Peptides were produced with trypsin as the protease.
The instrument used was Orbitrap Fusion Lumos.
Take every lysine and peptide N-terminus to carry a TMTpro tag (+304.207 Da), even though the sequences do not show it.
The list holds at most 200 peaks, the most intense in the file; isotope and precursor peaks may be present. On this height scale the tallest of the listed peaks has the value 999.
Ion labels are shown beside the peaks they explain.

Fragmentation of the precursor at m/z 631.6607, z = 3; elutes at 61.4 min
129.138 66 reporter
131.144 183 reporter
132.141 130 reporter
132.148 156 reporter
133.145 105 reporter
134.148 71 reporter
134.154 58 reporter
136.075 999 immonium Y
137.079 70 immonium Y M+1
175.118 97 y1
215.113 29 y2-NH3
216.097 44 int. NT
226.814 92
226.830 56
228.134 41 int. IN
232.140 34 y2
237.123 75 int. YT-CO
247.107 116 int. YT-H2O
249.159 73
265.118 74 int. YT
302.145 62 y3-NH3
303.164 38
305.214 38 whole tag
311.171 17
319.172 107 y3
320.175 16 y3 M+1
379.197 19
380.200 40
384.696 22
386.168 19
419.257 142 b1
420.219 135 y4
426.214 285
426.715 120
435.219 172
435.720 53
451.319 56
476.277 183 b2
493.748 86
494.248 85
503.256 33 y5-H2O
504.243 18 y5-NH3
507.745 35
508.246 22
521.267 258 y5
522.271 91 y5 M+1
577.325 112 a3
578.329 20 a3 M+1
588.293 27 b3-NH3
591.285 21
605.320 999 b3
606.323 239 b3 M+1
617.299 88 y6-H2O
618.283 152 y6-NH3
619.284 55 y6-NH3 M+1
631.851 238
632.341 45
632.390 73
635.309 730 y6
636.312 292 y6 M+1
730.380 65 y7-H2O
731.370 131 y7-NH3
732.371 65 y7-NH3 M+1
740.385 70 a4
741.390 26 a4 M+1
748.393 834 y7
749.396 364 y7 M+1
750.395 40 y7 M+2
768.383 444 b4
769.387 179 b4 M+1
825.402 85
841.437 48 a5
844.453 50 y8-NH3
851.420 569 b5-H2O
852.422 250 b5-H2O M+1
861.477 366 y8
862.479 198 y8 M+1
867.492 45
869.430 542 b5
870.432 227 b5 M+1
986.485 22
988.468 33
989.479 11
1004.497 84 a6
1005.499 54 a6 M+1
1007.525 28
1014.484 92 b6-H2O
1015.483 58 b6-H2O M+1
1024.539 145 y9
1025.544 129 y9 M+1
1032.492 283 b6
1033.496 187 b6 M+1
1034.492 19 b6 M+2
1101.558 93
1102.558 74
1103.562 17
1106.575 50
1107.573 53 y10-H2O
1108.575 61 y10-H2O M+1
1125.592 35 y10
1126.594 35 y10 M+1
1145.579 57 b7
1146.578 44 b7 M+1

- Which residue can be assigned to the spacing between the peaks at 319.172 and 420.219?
  A difference of 101.047 is observed; it matches threonine (T), residue mass 101.048.

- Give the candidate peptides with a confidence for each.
  NGEYTYIINTTSGR
Chance of being right: 0.99
Other candidates: none close